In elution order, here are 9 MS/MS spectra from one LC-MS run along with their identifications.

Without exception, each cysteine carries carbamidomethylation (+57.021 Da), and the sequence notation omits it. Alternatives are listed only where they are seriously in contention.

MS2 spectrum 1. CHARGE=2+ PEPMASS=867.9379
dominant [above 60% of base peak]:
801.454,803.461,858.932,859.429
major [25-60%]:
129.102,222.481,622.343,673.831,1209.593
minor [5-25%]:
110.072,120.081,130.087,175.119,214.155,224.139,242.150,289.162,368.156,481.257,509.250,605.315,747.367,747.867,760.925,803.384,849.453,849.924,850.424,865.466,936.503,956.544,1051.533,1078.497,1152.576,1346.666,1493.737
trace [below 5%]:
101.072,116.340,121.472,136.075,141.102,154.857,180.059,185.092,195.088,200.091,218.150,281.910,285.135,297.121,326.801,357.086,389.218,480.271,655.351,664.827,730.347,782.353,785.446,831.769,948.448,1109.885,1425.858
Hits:
1. QLFHGTDAGSVPHVNR, almost certain, 99%
Peak labels:
m/z 101.072: a1+
m/z 110.072: Imm-H
m/z 120.081: Imm-F
m/z 175.119: y1+
m/z 195.088: internal-HG
m/z 214.155: a2+
m/z 224.139: b2-H2O+
m/z 242.150: b2+
m/z 285.135: internal-FH
m/z 289.162: y2+
m/z 389.218: b3+
m/z 509.250: b4-NH3+
m/z 605.315: y5-NH3+
m/z 622.343: y5+
m/z 664.827: y13-H2O++
m/z 673.831: y13++
m/z 747.367: y14++
m/z 747.867: y14++ isotope
m/z 782.353: b7-NH3+
m/z 858.932: precursor-H2O++
m/z 859.429: precursor-NH3++
m/z 865.466: y8+
m/z 936.503: y9+
m/z 1051.533: y10+
m/z 1152.576: y11+
m/z 1209.593: y12+
m/z 1346.666: y13+
m/z 1493.737: y14+

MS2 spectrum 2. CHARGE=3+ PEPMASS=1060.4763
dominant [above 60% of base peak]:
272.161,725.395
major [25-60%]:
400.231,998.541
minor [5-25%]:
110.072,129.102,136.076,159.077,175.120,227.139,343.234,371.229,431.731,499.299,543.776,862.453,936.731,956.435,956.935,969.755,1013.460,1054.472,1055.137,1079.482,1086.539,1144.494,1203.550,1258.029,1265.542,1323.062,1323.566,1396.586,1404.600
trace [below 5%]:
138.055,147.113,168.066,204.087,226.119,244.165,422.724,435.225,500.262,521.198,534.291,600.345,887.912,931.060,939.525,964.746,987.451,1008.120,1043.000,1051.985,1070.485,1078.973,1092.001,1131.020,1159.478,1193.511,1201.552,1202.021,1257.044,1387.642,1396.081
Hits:
1. TGLVYDQNMMNHCNLWDSHHPEVPQR at M+1, highly likely, 90%
Peak labels:
m/z 110.072: Imm-H
m/z 136.076: Imm-Y
m/z 159.077: b2+
m/z 175.120: y1+
m/z 226.119: internal-PQ
m/z 244.165: a3+
m/z 272.161: b3+
m/z 343.234: a4+
m/z 371.229: b4+
m/z 400.231: y3+
m/z 422.724: y7-H2O++
m/z 431.731: y7++
m/z 499.299: y4+
m/z 500.262: y8++
m/z 521.198: internal-YDQN
m/z 534.291: b5+
m/z 543.776: y9++
m/z 725.395: y6+
m/z 862.453: y7+
m/z 887.912: y14++
m/z 956.435: y15++
m/z 956.935: y15++ isotope
m/z 969.755: y23+++
m/z 1013.460: y16++
m/z 1054.472: precursor-NH3+++
m/z 1078.973: y17++
m/z 1079.482: y17++ isotope
m/z 1086.539: y9+
m/z 1144.494: y18++
m/z 1257.044: y20-NH3++
m/z 1265.542: y20++
m/z 1323.062: y21++
m/z 1323.566: y21++ isotope
m/z 1387.642: y11+
m/z 1396.081: y22-NH3++
m/z 1396.586: y22-NH3++ isotope
m/z 1404.600: b12+

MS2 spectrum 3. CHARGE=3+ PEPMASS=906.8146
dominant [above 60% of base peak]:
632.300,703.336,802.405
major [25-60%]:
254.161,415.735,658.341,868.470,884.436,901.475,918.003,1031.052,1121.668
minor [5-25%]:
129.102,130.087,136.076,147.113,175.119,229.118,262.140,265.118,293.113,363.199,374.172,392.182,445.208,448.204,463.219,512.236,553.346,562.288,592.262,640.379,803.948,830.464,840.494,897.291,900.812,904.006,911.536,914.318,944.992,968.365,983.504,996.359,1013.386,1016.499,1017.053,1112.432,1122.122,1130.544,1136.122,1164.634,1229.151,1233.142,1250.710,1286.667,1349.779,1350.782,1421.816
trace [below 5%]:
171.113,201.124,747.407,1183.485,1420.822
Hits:
1. PRPPRPEPPPGLMALEVPEPLGEDK, highly likely, 90%
Peak labels:
m/z 129.102: y1-H2O+
m/z 130.087: y1-NH3+
m/z 147.113: y1+
m/z 254.161: b2+
m/z 262.140: y2+
m/z 415.735: b7++
m/z 448.204: y4+
m/z 512.236: internal-PLGED
m/z 658.341: y6+
m/z 747.407: b14++
m/z 803.948: b15++
m/z 830.464: b7+
m/z 868.470: b16++
m/z 884.436: y8+
m/z 900.812: precursor-H2O+++
m/z 918.003: b17++
m/z 944.992: y18++
m/z 983.504: y9+
m/z 1031.052: b19++
m/z 1136.122: b21++
m/z 1164.634: b22++
m/z 1229.151: b23++
m/z 1233.142: y23++
m/z 1286.667: b24++

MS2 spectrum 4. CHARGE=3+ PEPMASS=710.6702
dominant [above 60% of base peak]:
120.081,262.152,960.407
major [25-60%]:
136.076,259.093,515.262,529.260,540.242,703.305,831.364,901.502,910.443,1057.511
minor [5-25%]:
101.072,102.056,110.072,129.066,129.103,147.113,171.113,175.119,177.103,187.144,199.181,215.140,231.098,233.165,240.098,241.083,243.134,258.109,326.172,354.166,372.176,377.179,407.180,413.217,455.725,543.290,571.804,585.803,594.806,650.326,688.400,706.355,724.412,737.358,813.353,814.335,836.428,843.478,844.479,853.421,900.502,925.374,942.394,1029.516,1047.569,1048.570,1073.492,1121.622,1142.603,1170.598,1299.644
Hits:
1. KREEYFGFIEQYYDSR, almost certain, 99%
Peak labels:
m/z 101.072: Imm-Q
m/z 102.056: Imm-E
m/z 120.081: Imm-F
m/z 136.076: Imm-Y
m/z 175.119: y1+
m/z 215.140: internal-IE-CO
m/z 231.098: internal-EE-CO
m/z 240.098: internal-EQ-H2O
m/z 241.083: internal-EE-H2O
m/z 243.134: internal-IE
m/z 258.109: internal-EQ
m/z 259.093: internal-EE
m/z 262.152: y2+
m/z 377.179: y3+
m/z 407.180: y6-H2O++
m/z 455.725: b7++
m/z 529.260: b8++
m/z 540.242: y4+
m/z 543.290: b4+
m/z 585.803: b9++
m/z 650.326: b10++
m/z 703.305: y5+
m/z 706.355: b5+
m/z 813.353: y6-H2O+
m/z 814.335: y6-NH3+
m/z 831.364: y6+
m/z 853.421: b6+
m/z 910.443: b7+
m/z 942.394: y7-H2O+
m/z 960.407: y7+
m/z 1029.516: a8+
m/z 1057.511: b8+
m/z 1073.492: y8+
m/z 1142.603: a9+
m/z 1170.598: b9+
m/z 1299.644: b10+

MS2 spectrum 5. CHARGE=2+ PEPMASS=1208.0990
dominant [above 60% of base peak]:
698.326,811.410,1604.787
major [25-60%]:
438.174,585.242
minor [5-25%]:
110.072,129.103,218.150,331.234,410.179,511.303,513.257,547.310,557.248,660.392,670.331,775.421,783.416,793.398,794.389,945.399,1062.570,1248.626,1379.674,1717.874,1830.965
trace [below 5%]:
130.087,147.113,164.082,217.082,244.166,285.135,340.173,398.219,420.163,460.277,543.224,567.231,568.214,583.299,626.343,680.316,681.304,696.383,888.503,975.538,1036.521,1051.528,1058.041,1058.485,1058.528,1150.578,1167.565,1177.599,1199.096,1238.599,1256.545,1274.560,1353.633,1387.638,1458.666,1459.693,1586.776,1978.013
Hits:
1. N[+0.9840]GQHFIIPQMADSSLDLSELAK, highly likely, 90%
2. NGQ[+0.9840]HFIIPQMADSSLDLSELAK, less likely, 5%
Localization is not certain.
Peak labels for the first candidate:
m/z 110.072: Imm-H
m/z 129.103: y1-H2O+
m/z 130.087: y1-NH3+
m/z 147.113: y1+
m/z 217.082: internal-SE
m/z 218.150: y2+
m/z 285.135: internal-HF
m/z 331.234: y3+
m/z 398.219: internal-HFI
m/z 410.179: a4+
m/z 420.163: b4-H2O+
m/z 438.174: b4+
m/z 460.277: y4+
m/z 511.303: internal-HFII
m/z 543.224: internal-PQMAD
m/z 547.310: y5+
m/z 557.248: a5+
m/z 567.231: b5-H2O+
m/z 568.214: b5-NH3+
m/z 585.242: b5+
m/z 660.392: y6+
m/z 670.331: a6+
m/z 680.316: b6-H2O+
m/z 681.304: b6-NH3+
m/z 698.326: b6+
m/z 775.421: y7+
m/z 783.416: a7+
m/z 793.398: b7-H2O+
m/z 794.389: b7-NH3+
m/z 811.410: b7+
m/z 888.503: y8+
m/z 975.538: y9+
m/z 1036.521: b9+
m/z 1058.041: y19++
m/z 1062.570: y10+
m/z 1150.578: y21++
m/z 1167.565: b10+
m/z 1177.599: y11+
m/z 1199.096: precursor-H2O++
m/z 1238.599: b11+
m/z 1248.626: y12+
m/z 1353.633: b12+
m/z 1379.674: y13+
m/z 1586.776: y15-H2O+
m/z 1604.787: y15+
m/z 1717.874: y16+
m/z 1830.965: y17+
m/z 1978.013: y18+

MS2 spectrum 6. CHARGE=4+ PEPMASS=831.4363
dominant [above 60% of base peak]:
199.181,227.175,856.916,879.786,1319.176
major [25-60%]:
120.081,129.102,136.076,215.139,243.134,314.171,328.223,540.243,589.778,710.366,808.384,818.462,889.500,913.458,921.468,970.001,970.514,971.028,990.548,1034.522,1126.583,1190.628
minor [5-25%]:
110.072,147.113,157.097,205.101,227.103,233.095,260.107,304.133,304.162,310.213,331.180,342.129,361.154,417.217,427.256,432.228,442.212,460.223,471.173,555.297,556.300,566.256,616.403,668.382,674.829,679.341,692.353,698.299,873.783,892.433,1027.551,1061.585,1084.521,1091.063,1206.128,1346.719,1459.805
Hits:
1. LLTMAGVPEDELNPFHVLGVEATASDVELKK, almost certain, 99%
Peak labels:
m/z 110.072: Imm-H
m/z 120.081: Imm-F
m/z 129.102: y1-H2O+
m/z 147.113: y1+
m/z 157.097: internal-GV
m/z 199.181: a2+
m/z 205.101: internal-TM-CO
m/z 215.139: internal-LT
m/z 227.103: internal-PE
m/z 227.175: b2+
m/z 233.095: internal-TM
m/z 243.134: internal-EL
m/z 260.107: internal-MAG
m/z 304.133: internal-TMA
m/z 310.213: b3-H2O+
m/z 328.223: b3+
m/z 342.129: internal-PED
m/z 361.154: internal-TMAG
m/z 417.217: internal-LTMA
m/z 471.173: internal-PEDE
m/z 616.403: y5+
m/z 668.382: b7-H2O+
m/z 698.299: internal-PEDELN
m/z 818.462: y7+
m/z 879.786: y24+++
m/z 889.500: y8+
m/z 990.548: y9+
m/z 1027.551: y19++
m/z 1061.585: y10+
m/z 1190.628: y11+
m/z 1206.128: y22++
m/z 1319.176: y24++
m/z 1346.719: y13+
m/z 1459.805: y14+
Apparently also in the isolation window: VIHCTVPPGVDSFYLEIFDER, charge 3, m/z 831.74; its peaks: y2+ 304.162, y4+ 566.256, y5+ 679.341, b6+ 710.366, y6+ 808.384, y7+ 921.468

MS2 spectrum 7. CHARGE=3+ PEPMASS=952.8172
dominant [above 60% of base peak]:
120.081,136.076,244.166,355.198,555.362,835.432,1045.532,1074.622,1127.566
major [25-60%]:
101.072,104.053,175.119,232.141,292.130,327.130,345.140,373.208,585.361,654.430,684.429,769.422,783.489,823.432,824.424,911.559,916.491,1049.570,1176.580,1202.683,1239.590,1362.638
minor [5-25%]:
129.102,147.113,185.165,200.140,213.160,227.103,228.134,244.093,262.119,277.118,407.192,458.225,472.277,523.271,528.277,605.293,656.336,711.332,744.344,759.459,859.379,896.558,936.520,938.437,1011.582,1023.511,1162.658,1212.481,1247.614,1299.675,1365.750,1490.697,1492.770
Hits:
1. ERLEQLFEMADQYQYQVVLVEPK at M+1, highly likely, 90%
Peak labels:
m/z 101.072: Imm-Q
m/z 104.053: Imm-M
m/z 120.081: Imm-F
m/z 129.102: y1-H2O+
m/z 136.076: Imm-Y
m/z 147.113: y1+
m/z 185.165: internal-VL-CO
m/z 200.140: internal-QV-CO
m/z 213.160: internal-VL
m/z 227.103: internal-EP
m/z 228.134: internal-QV
m/z 244.093: internal-DQ
m/z 244.166: y2+
m/z 277.118: internal-FE
m/z 292.130: internal-QY
m/z 355.198: y3-H2O+
m/z 373.208: y3+
m/z 472.277: y4+
m/z 523.271: b8++
m/z 528.277: b4+
m/z 585.361: y5+
m/z 656.336: b5+
m/z 684.429: y6+
m/z 769.422: b6+
m/z 911.559: y8+
m/z 916.491: b7+
m/z 1045.532: b8+
m/z 1074.622: y9+
m/z 1176.580: b9+
m/z 1202.683: y10+
m/z 1247.614: b10+
m/z 1362.638: b11+
m/z 1365.750: y11+
m/z 1490.697: b12+

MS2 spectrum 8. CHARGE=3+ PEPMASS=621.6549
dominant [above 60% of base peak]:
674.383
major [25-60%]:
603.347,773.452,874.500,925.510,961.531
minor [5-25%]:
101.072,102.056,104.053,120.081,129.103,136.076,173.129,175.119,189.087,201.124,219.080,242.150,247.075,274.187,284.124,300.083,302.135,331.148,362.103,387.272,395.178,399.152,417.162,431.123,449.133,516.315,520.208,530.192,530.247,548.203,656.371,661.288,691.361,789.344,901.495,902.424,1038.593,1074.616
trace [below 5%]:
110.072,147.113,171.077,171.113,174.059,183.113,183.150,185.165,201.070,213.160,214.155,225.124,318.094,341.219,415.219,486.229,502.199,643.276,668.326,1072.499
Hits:
1. MDDSVLQLSTVASELVR, almost certain, 99%
Peak labels:
m/z 101.072: Imm-Q
m/z 102.056: Imm-E
m/z 104.053: Imm-M
m/z 171.077: internal-ST-H2O
m/z 171.113: internal-VA
m/z 173.129: internal-LS-CO
m/z 175.119: y1+
m/z 183.113: internal-LS-H2O
m/z 185.165: internal-VL-CO
m/z 189.087: internal-ST
m/z 201.124: internal-LS
m/z 213.160: internal-VL
m/z 214.155: internal-LQ-CO
m/z 219.080: a2+
m/z 242.150: internal-LQ
m/z 247.075: b2+
m/z 274.187: y2+
m/z 284.124: internal-DSV-H2O
m/z 300.083: internal-DDS-H2O
m/z 302.135: internal-DSV
m/z 318.094: internal-DDS
m/z 341.219: internal-VLQ
m/z 362.103: b3+
m/z 387.272: y3+
m/z 415.219: internal-DSVL
m/z 417.162: internal-DDSV
m/z 431.123: b4-H2O+
m/z 449.133: b4+
m/z 516.315: y4+
m/z 520.208: a5+
m/z 530.192: b5-H2O+
m/z 548.203: b5+
m/z 603.347: y5+
m/z 643.276: b6-H2O+
m/z 656.371: y6-H2O+
m/z 661.288: b6+
m/z 674.383: y6+
m/z 773.452: y7+
m/z 789.344: b7+
m/z 874.500: y8+
m/z 902.424: b8+
m/z 961.531: y9+
m/z 1072.499: b10-H2O+
m/z 1074.616: y10+

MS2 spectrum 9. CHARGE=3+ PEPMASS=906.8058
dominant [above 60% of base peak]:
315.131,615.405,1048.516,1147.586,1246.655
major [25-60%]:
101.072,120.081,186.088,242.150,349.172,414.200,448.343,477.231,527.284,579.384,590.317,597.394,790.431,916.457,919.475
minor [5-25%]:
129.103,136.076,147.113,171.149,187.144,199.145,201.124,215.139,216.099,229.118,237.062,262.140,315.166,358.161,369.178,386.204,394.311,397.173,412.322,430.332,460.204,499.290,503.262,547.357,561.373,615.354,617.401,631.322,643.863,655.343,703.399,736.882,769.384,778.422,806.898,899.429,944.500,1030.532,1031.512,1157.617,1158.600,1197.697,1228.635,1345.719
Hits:
1. ANEVLQNFLQSQVVVEESILQSDK at M+1, highly likely, 90%
Peak labels:
m/z 101.072: Imm-Q
m/z 120.081: Imm-F
m/z 129.103: y1-H2O+
m/z 147.113: y1+
m/z 171.149: internal-VV-CO
m/z 186.088: b2+
m/z 199.145: internal-VV
m/z 201.124: internal-SI
m/z 216.099: internal-QS
m/z 229.118: internal-EV
m/z 242.150: internal-LQ
m/z 262.140: y2+
m/z 315.131: b3+
m/z 315.166: internal-SQV
m/z 349.172: y3+
m/z 358.161: internal-VEE
m/z 386.204: a4+
m/z 397.173: b4-NH3+
m/z 414.200: b4+
m/z 460.204: y4-NH3+
m/z 477.231: y4+
m/z 499.290: a5+
m/z 503.262: internal-LQNF
m/z 527.284: b5+
m/z 590.317: y5+
m/z 655.343: b6+
m/z 703.399: y6+
m/z 769.384: b7+
m/z 790.431: y7+
m/z 899.429: b8-NH3+
m/z 916.457: b8+
m/z 919.475: y8+
m/z 1048.516: y9+
m/z 1147.586: y10+
m/z 1228.635: y11-H2O+
m/z 1246.655: y11+
m/z 1345.719: y12+

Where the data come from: The sample was obtained from Homo sapiens. Sample details: material: kidney tissue; method: LC-MS/MS, Q Exactive HF. The sample was digested using trypsin. Fragmentation mode: HCD.